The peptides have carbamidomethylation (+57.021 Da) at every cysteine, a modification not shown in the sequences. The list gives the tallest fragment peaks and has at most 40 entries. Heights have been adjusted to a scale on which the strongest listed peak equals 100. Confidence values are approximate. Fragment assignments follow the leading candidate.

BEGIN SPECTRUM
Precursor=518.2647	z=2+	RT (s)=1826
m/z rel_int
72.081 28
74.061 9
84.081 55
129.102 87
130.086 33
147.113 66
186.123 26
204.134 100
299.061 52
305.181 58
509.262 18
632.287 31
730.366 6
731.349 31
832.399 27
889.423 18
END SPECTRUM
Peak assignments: 204.134 y2, 129.102 y1-H2O, 147.113 y1, 305.181 y3, 84.081 Imm-K-NH3, 130.086 y1-NH3, 632.287 b5, 731.349 b6, 72.081 Imm-V, 832.399 b7, 186.123 y2-H2O, 509.262 precursor-H2O++, 889.423 b8, 74.061 Imm-T
Peptide: SRVCQ[Deamidated]VTGK
ID confidence: fairly high, 95%
Modifications: deamidation on Q5 | Elemental formula: C41H74N14O15S | Monoisotopic mass: 1034.5179 Da | Error: -2.9 ppm | Cleavages seen: 4 of 8 | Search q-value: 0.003 | From protein: Large ribosomal subunit protein bL28 (rpmB, Q88C99) | Species: Pseudomonas putida | Observed mass: 1034.515 Da | Order not fixed by the main ion series: S1-Q5

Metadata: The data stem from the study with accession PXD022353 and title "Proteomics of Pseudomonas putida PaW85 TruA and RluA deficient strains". Sample from Pseudomonas putida KT2440. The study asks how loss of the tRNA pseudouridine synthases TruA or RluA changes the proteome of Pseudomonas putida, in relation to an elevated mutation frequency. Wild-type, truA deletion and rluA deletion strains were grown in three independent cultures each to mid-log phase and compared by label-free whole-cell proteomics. Sample conditions: strain: PaW85 (KT2440 isogenic); material: whole cells; genotype: truA deletion; medium: M9 glucose + casamino acids; time: mid-log phase. The protein sample was treated with trypsin for digestion. The instrument was LTQ Orbitrap XL.